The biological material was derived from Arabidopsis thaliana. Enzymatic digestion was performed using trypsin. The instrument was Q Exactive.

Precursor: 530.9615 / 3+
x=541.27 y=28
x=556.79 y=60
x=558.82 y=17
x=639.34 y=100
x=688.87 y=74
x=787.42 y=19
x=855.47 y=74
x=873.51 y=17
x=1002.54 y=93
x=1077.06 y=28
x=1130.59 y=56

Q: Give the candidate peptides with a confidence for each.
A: TLVFQFSVKHEQK
Confidence: 0.99

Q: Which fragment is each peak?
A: y4 541.27, y9-18^2 556.79, y10^2 639.34, y11^2 688.87, y7 855.47, y8 1002.54, y9 1130.59

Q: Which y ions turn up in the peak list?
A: y4, y7, y8, y9, y10 and y11.